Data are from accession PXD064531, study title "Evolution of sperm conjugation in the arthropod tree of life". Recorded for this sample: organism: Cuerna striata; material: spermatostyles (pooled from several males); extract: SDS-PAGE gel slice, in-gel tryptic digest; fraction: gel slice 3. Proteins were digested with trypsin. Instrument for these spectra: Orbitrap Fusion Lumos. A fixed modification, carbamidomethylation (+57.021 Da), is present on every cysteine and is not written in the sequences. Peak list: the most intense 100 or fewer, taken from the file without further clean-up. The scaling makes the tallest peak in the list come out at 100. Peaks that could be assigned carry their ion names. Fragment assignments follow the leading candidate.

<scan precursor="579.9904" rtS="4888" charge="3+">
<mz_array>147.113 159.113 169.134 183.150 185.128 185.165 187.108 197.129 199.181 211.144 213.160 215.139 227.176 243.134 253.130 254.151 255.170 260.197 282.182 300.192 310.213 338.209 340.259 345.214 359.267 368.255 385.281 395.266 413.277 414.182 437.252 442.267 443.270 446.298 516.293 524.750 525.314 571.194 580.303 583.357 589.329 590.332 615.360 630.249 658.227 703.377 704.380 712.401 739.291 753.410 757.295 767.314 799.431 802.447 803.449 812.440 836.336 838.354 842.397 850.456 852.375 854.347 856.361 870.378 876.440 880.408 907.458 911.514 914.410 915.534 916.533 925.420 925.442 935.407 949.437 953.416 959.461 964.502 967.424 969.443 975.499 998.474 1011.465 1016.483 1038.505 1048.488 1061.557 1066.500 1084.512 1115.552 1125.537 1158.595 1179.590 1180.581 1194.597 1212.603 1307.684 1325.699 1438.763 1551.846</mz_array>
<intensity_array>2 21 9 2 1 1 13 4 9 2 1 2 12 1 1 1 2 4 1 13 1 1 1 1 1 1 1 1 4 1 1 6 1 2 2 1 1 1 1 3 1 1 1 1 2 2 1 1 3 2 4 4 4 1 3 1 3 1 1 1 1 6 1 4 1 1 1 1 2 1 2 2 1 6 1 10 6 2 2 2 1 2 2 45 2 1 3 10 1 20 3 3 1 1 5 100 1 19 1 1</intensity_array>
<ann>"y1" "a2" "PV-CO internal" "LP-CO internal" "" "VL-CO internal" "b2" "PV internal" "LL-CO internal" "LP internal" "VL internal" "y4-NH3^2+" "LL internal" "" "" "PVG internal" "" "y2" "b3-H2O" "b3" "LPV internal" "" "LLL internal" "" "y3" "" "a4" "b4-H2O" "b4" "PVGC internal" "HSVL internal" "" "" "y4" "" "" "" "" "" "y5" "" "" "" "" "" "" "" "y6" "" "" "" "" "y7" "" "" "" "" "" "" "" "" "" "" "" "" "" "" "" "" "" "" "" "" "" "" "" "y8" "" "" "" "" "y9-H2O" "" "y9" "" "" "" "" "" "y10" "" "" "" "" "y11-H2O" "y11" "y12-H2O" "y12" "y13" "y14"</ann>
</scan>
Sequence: SVLLLPVGCSEHSVLK - 0.99
Modifications: only the fixed ones
Chemical formula: C77H132N20O23S
Calculated monoisotopic mass: 1736.9495 Da
Precursor error: -0.1 ppm
Intensity explained: 73%
Backbone bonds with an ion: 14 of 15
Further peaks fit a co-eluting peptide: ELLVNFPPTK/2 at m/z 579.33, with 243.134 -> b2, 345.214 -> y3, 442.267 -> y4, 703.377 -> y6, 802.447 -> y7, 915.534 -> y8